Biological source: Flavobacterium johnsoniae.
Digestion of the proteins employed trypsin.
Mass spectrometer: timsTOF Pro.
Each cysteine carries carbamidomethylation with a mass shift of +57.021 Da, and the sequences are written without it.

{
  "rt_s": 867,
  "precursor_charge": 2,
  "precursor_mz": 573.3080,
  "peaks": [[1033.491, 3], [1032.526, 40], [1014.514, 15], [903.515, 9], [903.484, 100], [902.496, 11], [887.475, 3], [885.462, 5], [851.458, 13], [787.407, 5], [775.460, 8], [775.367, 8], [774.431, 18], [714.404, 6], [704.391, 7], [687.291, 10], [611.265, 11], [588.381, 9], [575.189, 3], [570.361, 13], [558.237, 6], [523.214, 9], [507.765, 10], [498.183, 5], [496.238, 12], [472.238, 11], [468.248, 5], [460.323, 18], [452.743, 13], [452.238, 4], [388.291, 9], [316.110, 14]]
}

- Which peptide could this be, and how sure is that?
  IEEAN[Deamidated]EALKK
Estimated probability: 0.98

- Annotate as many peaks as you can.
  m/z 388.291: y3
m/z 452.238: y8++
m/z 507.765: y9-H2O++
m/z 558.237: b5
m/z 570.361: y5-H2O
m/z 588.381: y5
m/z 687.291: b6
m/z 774.431: y7
m/z 885.462: y8-H2O
m/z 903.484: y8
m/z 1014.514: y9-H2O
m/z 1032.526: y9